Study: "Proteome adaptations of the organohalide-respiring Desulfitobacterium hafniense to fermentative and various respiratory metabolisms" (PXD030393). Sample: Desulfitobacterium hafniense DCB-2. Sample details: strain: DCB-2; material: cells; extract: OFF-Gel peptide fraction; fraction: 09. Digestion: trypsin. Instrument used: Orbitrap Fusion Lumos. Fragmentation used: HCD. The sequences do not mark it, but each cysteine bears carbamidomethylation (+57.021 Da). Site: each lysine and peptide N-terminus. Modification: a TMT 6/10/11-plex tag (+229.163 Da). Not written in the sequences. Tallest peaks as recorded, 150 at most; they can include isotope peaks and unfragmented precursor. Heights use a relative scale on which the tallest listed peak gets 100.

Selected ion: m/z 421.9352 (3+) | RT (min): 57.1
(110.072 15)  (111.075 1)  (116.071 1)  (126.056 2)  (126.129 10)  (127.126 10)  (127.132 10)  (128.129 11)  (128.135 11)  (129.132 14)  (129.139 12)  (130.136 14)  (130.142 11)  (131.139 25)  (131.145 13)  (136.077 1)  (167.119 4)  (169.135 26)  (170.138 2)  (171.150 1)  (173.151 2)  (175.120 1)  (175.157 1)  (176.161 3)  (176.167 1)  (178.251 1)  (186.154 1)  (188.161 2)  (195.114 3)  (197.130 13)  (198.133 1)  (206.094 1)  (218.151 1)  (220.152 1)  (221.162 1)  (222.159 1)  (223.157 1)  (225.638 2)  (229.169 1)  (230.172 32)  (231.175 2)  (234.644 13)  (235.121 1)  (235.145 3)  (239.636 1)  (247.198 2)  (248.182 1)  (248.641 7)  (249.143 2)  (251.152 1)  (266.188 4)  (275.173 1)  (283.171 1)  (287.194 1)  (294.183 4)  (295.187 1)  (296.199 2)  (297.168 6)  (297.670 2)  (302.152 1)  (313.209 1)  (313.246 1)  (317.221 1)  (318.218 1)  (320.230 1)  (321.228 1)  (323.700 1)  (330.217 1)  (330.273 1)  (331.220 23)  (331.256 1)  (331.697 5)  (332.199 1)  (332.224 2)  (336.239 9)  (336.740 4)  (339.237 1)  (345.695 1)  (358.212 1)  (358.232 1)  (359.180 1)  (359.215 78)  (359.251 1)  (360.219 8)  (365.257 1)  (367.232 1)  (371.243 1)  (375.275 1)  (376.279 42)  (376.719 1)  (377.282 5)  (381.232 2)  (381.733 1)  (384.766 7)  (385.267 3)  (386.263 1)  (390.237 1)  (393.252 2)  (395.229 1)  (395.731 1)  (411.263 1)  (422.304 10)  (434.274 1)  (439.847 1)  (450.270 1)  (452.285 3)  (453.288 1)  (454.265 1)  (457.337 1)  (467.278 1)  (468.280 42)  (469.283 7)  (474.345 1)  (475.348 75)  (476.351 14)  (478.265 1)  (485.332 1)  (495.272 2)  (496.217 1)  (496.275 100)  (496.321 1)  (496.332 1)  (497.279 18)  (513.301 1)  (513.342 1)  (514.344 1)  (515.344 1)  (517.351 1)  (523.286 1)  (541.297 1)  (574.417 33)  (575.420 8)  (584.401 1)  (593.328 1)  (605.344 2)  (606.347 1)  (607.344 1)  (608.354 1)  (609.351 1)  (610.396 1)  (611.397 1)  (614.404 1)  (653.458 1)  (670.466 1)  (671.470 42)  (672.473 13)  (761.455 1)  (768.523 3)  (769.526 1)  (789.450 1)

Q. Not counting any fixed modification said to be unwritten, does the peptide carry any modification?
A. No modification to report.

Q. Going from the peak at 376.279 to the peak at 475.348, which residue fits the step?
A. Subtraction gives 99.069, which matches the residue mass of valine (V) (99.068).

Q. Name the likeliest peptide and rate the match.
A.
1. EHPPVVK	99%

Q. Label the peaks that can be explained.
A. 110.072 = imm. H, 111.075 = imm. H iso1, 126.129 = tag reporter, 127.126 = tag reporter, 127.132 = tag reporter, 128.129 = tag reporter, 128.135 = tag reporter, 129.132 = tag reporter, 129.139 = tag reporter, 130.136 = tag reporter, 130.142 = tag reporter, 131.139 = tag reporter, 131.145 = tag reporter, 167.119 = internal PP-CO, 169.135 = internal PV-CO, 170.138 = internal PV-CO iso1, 195.114 = internal PP, 197.130 = internal PV, 198.133 = internal PV iso1, 230.172 = intact tag, 231.175 = intact tag iso1, 235.121 = internal HP, 239.636 = b(2)-H2O 2+, 248.641 = b(2) 2+, 249.143 = b(2) 2+ iso1, 294.183 = internal PPV, 295.187 = internal PPV iso1, 296.199 = internal PVV, 297.168 = b(3) 2+, 297.670 = b(3) 2+ iso1, 331.220 = a(1), 336.239 = y(4) 2+, 336.740 = y(4) 2+ iso1, 345.695 = b(4) 2+, 359.215 = b(1), 359.251 = y(1)-NH3, 360.219 = b(1) iso1, 376.279 = y(1), 377.282 = y(1) iso1, 384.766 = y(5) 2+, 385.267 = y(5) 2+ iso1, 393.252 = internal PPVV, 395.229 = b(5) 2+, 395.731 = b(5) 2+ iso1, 457.337 = y(2)-H2O, 468.280 = a(2), 469.283 = a(2) iso1, 475.348 = y(2), 476.351 = y(2) iso1, 478.265 = b(2)-H2O, 496.275 = b(2), 497.279 = b(2) iso1, 574.417 = y(3), 575.420 = y(3) iso1, 593.328 = b(3), 653.458 = y(4)-H2O, 671.470 = y(4), 672.473 = y(4) iso1, 761.455 = a(5), 768.523 = y(5), 769.526 = y(5) iso1, 789.450 = b(5)

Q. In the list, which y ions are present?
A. y1, y2, y3, y4 and y5.

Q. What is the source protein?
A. Pyruvate phosphate dikinase PEP/pyruvate-binding (Dhaf_3294, B8G2G2), residues 512 to 518.

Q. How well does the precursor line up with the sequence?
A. +6.7 ppm, based on a calculated m/z of 421.9324.

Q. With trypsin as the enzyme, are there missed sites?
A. Zero missed sites.